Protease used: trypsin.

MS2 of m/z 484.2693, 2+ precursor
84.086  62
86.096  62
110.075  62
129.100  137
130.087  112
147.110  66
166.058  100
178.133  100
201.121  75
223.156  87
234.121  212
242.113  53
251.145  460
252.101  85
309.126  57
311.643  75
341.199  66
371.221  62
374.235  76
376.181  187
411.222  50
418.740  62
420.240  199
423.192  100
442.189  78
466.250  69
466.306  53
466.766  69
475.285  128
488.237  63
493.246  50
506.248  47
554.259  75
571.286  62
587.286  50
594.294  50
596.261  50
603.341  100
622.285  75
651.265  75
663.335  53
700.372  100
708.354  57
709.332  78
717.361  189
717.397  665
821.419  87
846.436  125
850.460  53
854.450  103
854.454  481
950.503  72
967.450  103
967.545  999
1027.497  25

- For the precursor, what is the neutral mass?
  Multiplying (m/z − 1.00728) by 2 gives a neutral mass of 966.524 Da.

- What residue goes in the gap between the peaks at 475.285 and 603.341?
  Observed 128.056, residue mass 128.059, matched to glutamine (Q).

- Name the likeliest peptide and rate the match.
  {"LHNQTNLK": "firm, 99%"}

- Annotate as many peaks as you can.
  y1 +K (147.11), y3 +NL (374.24), y4 +T (475.29), y5 +Q (603.34), y6 +N (717.40), y7 +H (854.45), b2 +LH (251.15), b4 +NQ (493.25), b5 +T (594.29), b6 +N (708.35), b7 +L (821.42), b7^2 (411.22), y1-H2O (129.10), y1-NH3 (130.09), y6-NH3 (700.37), a2 (223.16), Imm-L/I (86.10)